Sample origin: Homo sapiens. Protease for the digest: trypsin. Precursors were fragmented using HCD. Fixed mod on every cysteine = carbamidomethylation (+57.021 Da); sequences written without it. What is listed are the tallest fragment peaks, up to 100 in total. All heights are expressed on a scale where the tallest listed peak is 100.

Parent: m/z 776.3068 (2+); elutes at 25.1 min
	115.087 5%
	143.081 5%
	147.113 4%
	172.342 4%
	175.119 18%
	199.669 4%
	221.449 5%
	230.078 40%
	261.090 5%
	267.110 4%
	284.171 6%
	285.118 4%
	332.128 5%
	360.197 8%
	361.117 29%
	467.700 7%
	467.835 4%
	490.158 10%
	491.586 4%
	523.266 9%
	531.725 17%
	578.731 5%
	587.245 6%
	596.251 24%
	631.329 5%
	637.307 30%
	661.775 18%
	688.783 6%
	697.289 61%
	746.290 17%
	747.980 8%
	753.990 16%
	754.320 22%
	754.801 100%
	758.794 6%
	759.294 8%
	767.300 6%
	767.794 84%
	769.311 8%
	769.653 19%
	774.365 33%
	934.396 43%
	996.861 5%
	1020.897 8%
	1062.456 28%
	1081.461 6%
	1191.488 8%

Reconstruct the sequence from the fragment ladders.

The uncharged mass of the precursor at m/z 776.3068 (2+) is 1550.599 Da.

y series, read from the C-terminus, beginning at water plus a proton (19.018):
y1 175.119: +156.101 = R
y3 360.197: +185.078 = a gap (could be A + N, or G + Q, in either order)
y4 523.266: +163.069 = Y
y5 637.307: +114.041 = N
y6 774.365: +137.058 = H
y7 934.396: +160.031 = C(+57.02)
y8 1062.456: +128.060 = Q
y9 1191.488: +129.032 = E
The last y ion falls 360.12 short of MH+, which corresponds to a stretch of undetermined residues

b series read N-terminus first; origin at a proton (1.007):
b2 230.078: +229.071 = a gap (could be D + N, in either order)
b3 361.117: +131.039 = M
b4 490.158: +129.041 = E

That gives [gap 229.071]MEQCHNY[gap 185.078]R; these steps do not settle the rest.

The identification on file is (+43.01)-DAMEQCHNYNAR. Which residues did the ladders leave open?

229.071 Da is (+43.01)-DA, whose residues add up to 229.070.
185.078 Da is NA, whose residues add up to 185.080.
Total: 1550.599 Da calculated, 1550.599 Da from the precursor.

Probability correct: 0.99
Explained peaks:
  175.12 y1+
  230.08 b2+
  261.09 internal ME
  332.13 internal AME
  360.20 y3+
  361.12 b3+
  467.70 y7++
  490.16 b4+
  523.27 y4+
  531.73 y8++
  587.25 y9-H2O++
  596.25 y9++
  637.31 y5+
  661.78 y10++
  688.78 y11-NH3++
  697.29 y11++
  767.30 precursor-H2O++
  767.79 precursor-NH3++
  774.37 y6+
  934.40 y7+
  1062.46 y8+
  1191.49 y9+